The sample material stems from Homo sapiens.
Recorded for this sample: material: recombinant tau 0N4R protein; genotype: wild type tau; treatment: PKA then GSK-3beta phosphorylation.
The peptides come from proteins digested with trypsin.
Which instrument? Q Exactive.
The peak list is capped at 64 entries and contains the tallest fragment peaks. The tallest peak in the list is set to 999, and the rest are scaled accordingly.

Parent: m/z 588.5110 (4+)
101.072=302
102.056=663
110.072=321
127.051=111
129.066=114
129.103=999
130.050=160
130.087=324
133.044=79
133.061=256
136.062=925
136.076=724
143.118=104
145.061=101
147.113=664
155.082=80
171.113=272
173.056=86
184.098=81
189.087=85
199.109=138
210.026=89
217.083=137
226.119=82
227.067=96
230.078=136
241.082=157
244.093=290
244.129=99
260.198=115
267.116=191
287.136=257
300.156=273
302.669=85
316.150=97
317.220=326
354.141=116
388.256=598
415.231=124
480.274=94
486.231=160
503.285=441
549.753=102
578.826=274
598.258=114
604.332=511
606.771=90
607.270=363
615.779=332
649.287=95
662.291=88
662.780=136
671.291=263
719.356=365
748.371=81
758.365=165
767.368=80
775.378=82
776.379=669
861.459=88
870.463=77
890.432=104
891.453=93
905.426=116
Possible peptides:
  KDQGGYTM(+57.02)HQDQEGDTDAGLK: 0.30
  KDQGGYTMH(+57.02)QDQEGDTDAGLK: 0.30
  KDQGGYTMHQD(+57.02)QEGDTDAGLK: 0.10
Peaks accounted for for the leading candidate:
  129.103 y1-H2O+
  136.076 immonium Y
  776.379 y8+
  147.113 y1+
  102.056 immonium E
  388.256 y4+
  604.332 y6+
  503.285 y5+
  719.356 y7+
  317.220 y3+
  130.087 y1-NH3+
  110.072 immonium H
  101.072 immonium Q
  244.093 internal DQ
  171.113 internal GL
  758.365 y8-H2O+
  486.231 b5+
  217.083 internal DT
  905.426 y9+
  260.198 y2+
  129.066 internal AG
  143.118 internal GL-CO
  145.061 internal GD-CO
  244.129 b2+
  316.150 b6-H2O++
  173.056 internal GD
  302.669 y6++
  189.087 internal DT-CO
  226.119 b2-H2O+